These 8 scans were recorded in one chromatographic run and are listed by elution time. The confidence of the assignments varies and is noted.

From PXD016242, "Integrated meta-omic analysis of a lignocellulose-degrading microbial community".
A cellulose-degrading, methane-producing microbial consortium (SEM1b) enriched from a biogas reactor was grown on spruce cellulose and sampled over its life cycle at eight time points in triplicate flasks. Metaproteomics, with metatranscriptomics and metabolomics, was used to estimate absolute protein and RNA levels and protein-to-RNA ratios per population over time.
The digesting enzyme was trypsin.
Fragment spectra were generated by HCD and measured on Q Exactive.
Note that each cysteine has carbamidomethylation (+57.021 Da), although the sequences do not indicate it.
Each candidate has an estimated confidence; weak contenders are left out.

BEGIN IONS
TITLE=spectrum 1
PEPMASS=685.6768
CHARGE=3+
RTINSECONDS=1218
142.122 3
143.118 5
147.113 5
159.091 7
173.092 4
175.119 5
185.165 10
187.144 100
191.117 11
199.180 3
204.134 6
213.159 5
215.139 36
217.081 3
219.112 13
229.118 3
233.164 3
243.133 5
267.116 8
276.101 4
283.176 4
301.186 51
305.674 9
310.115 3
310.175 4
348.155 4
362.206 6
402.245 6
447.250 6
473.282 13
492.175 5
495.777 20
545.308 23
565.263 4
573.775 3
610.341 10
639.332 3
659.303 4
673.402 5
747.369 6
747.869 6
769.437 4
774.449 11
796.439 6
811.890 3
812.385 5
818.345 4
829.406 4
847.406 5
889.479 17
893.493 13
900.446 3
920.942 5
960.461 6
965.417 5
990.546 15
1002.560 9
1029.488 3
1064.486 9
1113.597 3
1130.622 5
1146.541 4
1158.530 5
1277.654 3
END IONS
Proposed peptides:
- MYTLGHDFVPPSVHAGGLR picked at isotope +1 90%
Matched peaks: 175.12 [y1], 267.12 [a2], 305.67 [y6^2], 310.12 [int. GHD], 402.25 [y4], 447.25 [y9^2], 473.28 [y5], 495.78 [y10^2], 545.31 [y11^2], 610.34 [y6], 796.44 [y8], 818.35 [b7], 893.49 [y9], 965.42 [b8], 990.55 [y10], 1064.49 [b9]

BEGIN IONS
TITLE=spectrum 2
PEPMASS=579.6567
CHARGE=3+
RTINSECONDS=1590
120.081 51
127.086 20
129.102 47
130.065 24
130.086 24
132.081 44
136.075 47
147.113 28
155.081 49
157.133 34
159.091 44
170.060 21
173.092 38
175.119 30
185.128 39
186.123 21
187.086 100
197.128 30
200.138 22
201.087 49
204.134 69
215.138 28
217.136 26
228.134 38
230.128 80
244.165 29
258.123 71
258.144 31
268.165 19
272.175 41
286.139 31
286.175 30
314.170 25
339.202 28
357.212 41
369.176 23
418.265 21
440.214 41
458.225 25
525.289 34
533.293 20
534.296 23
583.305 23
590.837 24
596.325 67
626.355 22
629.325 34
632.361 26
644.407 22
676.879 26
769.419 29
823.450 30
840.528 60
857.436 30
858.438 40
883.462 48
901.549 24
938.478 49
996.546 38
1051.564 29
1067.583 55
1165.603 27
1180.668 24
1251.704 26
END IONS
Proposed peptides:
- VN[Deamidated]GLTALAINHVDTIGK 98%
Matched peaks: 129.10 [y1-H2O], 130.09 [y1-NH3], 147.11 [y1], 186.12 [y2-H2O], 204.13 [y2], 258.14 [y5-H2O^2], 268.17 [int. LTA-H2O], 286.14 [int. N[Deamidated]GL], 286.18 [int. LTA], 357.21 [int. TALA], 418.27 [y4], 525.29 [y10-H2O^2], 533.29 [y5], 534.30 [y10^2], 590.84 [y11^2], 626.36 [y12^2], 632.36 [y6], 676.88 [y13^2], 769.42 [y7], 883.46 [y8], 996.55 [y9], 1067.58 [y10], 1180.67 [y11], 1251.70 [y12]

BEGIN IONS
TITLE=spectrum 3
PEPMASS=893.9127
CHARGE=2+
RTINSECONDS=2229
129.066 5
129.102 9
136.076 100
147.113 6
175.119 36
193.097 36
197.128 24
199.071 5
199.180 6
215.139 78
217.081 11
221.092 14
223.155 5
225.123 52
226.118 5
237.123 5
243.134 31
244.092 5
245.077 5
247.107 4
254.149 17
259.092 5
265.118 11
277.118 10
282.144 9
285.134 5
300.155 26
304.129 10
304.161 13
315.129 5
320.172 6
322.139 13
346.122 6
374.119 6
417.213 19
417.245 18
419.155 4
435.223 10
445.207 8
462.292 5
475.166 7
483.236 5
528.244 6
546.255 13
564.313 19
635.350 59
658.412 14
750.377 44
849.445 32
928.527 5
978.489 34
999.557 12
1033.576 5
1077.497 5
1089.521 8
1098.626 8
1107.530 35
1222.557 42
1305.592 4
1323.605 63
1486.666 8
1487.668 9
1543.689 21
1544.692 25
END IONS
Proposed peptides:
- ELGYTDEEVDAFLER picked at isotope +1 99%
Matched peaks: 136.08 [imm. Y], 175.12 [y1], 193.10 [int. GY-CO], 199.07 [int. TD-H2O], 215.14 [a2], 217.08 [int. TD], 221.09 [int. GY], 225.12 [b2-H2O], 237.12 [int. YT-CO], 243.13 [b2], 245.08 [int. DE], 247.11 [int. YT-H2O], 259.09 [int. EE], 265.12 [int. YT], 282.14 [b3-H2O], 300.16 [b3], 304.13 [int. GYT-H2O], 304.16 [y2], 322.14 [int. GYT], 346.12 [int. TDE], 374.12 [int. DEE], 417.25 [y3], 435.22 [int. LGYT], 445.21 [b4-H2O], 475.17 [int. TDEE], 546.26 [b5-H2O], 564.31 [y4], 635.35 [y5], 750.38 [y6], 849.45 [y7], 978.49 [y8], 1089.52 [y9-H2O], 1107.53 [y9], 1222.56 [y10], 1305.59 [y11-H2O], 1323.61 [y11], 1486.67 [y12], 1487.67 [y12 13C], 1543.69 [y13], 1544.69 [y13 13C]

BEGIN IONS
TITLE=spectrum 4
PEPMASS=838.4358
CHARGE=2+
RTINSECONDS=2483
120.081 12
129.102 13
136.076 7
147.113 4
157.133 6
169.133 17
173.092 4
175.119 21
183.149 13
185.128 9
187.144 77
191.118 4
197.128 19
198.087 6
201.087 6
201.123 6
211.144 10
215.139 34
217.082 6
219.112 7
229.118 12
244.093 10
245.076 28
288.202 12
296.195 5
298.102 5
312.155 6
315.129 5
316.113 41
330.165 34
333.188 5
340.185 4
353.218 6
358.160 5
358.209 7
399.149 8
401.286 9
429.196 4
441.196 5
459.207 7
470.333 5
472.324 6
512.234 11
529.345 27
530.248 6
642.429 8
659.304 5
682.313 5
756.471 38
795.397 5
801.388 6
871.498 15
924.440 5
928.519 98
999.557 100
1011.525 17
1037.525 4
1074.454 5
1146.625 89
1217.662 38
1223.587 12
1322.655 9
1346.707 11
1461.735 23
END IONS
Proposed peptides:
- GVPVVGELELSFDASR picked at isotope +1 90%
Matched peaks: 120.08 [imm. F], 129.10 [a2], 175.12 [y1], 333.19 [y3], 353.22 [b4], 682.31 [y6], 795.40 [y7], 924.44 [y8], 1037.53 [y9], 1223.59 [y11], 1322.66 [y12]

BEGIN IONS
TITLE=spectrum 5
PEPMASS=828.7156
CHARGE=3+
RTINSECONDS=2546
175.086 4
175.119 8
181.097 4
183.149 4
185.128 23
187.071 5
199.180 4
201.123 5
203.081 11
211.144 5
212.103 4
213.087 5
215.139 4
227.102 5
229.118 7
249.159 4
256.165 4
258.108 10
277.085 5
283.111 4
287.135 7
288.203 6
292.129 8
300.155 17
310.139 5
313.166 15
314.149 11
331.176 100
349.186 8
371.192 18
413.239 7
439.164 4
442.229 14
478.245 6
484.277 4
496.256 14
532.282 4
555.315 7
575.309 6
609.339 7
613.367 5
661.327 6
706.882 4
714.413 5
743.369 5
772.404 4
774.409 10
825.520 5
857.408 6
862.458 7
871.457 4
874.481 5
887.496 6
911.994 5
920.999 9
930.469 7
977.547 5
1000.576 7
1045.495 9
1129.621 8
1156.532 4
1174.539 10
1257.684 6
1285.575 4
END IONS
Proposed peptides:
- LAIDAASTEM[Oxidation]YQEDGTYLFW[Oxidation]K 75%
- anything else 25%
Matched peaks: 185.13 [b2], 258.11 [int. DAA], 300.16 [int. AID], 331.18 [y2-H2O], 349.19 [y2], 371.19 [int. AIDA], 413.24 [b4], 439.16 [int. M[Oxidation]YQ], 478.25 [y3-H2O], 484.28 [b5], 496.26 [y3], 555.32 [b6], 609.34 [y4], 772.40 [y5], 930.47 [y7], 1045.50 [y8], 1156.53 [y9-H2O], 1174.54 [y9], 1285.58 [y10-NH3]

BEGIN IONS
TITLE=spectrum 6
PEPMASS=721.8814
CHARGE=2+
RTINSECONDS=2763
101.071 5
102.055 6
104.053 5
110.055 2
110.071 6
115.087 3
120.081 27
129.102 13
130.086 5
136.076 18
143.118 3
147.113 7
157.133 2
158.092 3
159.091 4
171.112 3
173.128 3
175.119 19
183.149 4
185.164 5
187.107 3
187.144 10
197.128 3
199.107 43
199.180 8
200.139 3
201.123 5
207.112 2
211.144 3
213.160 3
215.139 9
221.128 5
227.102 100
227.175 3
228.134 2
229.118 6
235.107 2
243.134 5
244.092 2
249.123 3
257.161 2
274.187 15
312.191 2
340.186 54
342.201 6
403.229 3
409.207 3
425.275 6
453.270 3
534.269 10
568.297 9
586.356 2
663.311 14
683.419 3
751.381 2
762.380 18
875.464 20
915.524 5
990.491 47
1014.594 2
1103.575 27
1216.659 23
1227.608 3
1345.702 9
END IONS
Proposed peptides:
- PELVELVEMEVR 99%
Matched peaks: 102.06 [imm. E], 104.05 [imm. M], 158.09 [y1-NH3], 175.12 [y1], 185.16 [int. LV-CO], 199.11 [a2], 201.12 [int. VE-CO], 213.16 [int. LV], 215.14 [int. EL-CO], 227.10 [b2], 229.12 [int. VE], 243.13 [int. EL], 257.16 [y2-NH3], 274.19 [y2], 312.19 [a3], 340.19 [b3], 342.20 [int. ELV], 403.23 [y3], 534.27 [y4], 568.30 [b5], 663.31 [y5], 762.38 [y6], 875.46 [y7], 1103.58 [y9], 1216.66 [y10], 1345.70 [y11]

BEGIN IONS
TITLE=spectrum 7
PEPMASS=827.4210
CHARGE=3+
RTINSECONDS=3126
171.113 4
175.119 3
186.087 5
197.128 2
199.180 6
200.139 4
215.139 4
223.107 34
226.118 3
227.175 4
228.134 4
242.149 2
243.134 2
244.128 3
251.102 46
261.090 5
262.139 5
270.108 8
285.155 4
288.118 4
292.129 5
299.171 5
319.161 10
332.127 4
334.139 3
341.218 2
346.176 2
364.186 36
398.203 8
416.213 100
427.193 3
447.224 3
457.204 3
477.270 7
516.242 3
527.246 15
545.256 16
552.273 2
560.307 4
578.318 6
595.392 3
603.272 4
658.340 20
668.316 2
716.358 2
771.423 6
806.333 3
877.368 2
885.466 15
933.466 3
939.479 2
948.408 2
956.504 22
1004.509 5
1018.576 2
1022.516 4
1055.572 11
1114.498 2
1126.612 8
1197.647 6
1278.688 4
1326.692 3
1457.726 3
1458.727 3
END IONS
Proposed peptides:
- SYLLTGSGTAAMEAAVANIIEPGDK picked at isotope +1 99%
Matched peaks: 171.11 [int. AV], 186.09 [int. AN], 197.13 [int. LT-H2O], 199.18 [int. LL-CO], 200.14 [int. NI-CO], 215.14 [int. LT], 223.11 [a2], 227.18 [int. LL], 228.13 [int. NI], 242.15 [int. AAV], 243.13 [int. IE], 244.13 [y2-H2O], 251.10 [b2], 261.09 [int. ME], 262.14 [y2], 270.11 [int. PGD], 285.16 [int. VAN], 299.17 [int. ANI], 319.16 [y3], 332.13 [int. AME], 341.22 [int. NII], 346.18 [b3-H2O], 364.19 [b3], 398.20 [y4-H2O], 416.21 [y4], 477.27 [b4], 527.25 [y5-H2O], 545.26 [y5], 560.31 [b5-H2O], 578.32 [b5], 658.34 [y6], 771.42 [y7], 885.47 [y8], 933.47 [b10-H2O], 939.48 [y9-NH3], 956.50 [y9], 1004.51 [b11-H2O], 1022.52 [b11], 1055.57 [y10], 1126.61 [y11], 1197.65 [y12], 1326.69 [y13], 1457.73 [y14], 1458.73 [y14 13C]

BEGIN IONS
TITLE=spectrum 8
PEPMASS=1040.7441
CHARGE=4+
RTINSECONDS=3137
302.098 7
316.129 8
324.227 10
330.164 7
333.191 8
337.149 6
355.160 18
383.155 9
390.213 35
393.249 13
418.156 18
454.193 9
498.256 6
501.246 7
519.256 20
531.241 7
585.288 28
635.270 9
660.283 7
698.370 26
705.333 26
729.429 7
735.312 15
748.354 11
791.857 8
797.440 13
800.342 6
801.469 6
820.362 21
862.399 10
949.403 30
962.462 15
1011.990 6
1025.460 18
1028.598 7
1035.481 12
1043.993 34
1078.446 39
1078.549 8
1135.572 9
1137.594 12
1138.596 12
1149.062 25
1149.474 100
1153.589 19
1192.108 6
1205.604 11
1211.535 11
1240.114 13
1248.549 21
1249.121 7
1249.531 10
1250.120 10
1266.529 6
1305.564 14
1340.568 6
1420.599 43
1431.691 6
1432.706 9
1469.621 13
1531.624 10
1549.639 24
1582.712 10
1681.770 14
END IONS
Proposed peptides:
- TKEEM[Oxidation]INYWEELVNKYPIISLEDGVAEEDWEGWK picked at isotope +1 99%
Matched peaks: 302.10 [int. EDG], 316.13 [int. WE], 324.23 [int. PII], 330.16 [int. SLE], 333.19 [y2], 390.21 [y3], 501.25 [y4-H2O], 519.26 [y4], 635.27 [b5], 705.33 [y5], 735.31 [b11^2], 748.35 [b6], 791.86 [b12^2], 820.36 [y6], 862.40 [b7], 949.40 [y7], 962.46 [b15^2], 1025.46 [b8], 1035.48 [b16-NH3^2], 1043.99 [b16^2], 1078.45 [y8], 1149.06 [b18^2], 1149.47 [y9], 1205.60 [b19^2], 1211.54 [b9], 1240.11 [b20-H2O^2], 1248.55 [y10], 1249.12 [b20^2], 1305.56 [y11], 1340.57 [b10], 1420.60 [y12], 1469.62 [b11], 1531.62 [y13-H2O], 1549.64 [y13], 1582.71 [b12], 1681.77 [b13]